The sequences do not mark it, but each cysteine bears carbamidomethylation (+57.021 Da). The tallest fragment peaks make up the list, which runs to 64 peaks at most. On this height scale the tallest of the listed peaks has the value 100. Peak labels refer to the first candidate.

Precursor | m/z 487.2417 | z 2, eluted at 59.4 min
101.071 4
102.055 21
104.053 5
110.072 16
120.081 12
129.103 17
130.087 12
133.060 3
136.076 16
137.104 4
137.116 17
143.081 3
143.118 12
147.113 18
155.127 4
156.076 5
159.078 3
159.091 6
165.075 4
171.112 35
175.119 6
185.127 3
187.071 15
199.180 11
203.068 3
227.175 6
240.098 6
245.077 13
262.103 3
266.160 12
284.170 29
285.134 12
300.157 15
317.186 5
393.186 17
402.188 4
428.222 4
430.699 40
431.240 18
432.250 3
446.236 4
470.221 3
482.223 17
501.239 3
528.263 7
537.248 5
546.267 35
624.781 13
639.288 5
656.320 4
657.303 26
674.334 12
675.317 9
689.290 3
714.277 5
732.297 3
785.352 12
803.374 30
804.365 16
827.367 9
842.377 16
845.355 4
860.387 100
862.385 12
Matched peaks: 147.113 is y1, 284.170 is y2, 431.240 is y3, 546.267 is y4, 803.374 is y6, 402.188 is y6++, 860.387 is y7, 430.699 is y7++, 171.112 is b2, 300.157 is b3, 827.367 is b7, 129.103 is y1-H2O, 130.087 is y1-NH3, 266.160 is y2-H2O, 657.303 is y5-NH3, 785.352 is y6-H2O, 393.186 is y6-H2O++, 842.377 is y7-H2O, 143.118 is a2, 159.078 is int GE-CO, 187.071 is int GE, 285.134 is int FH, 101.071 is Q immonium, 102.055 is E immonium, 110.072 is H immonium, 120.081 is F immonium
Match: LGEQN(+0.98)FHK, 0.98
Modified residues: deamidation on N5
Monoisotopic mass: 972.4665 Da
Error: +2.4 ppm
Matched intensity: 68%
Backbone bonds with an ion: 7 of 7
Protein's organism: Homo sapiens
Order not fixed by the main ion series: none

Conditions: The sample was obtained from Homo sapiens. The protease here was trypsin. Ion dissociation was performed by HCD.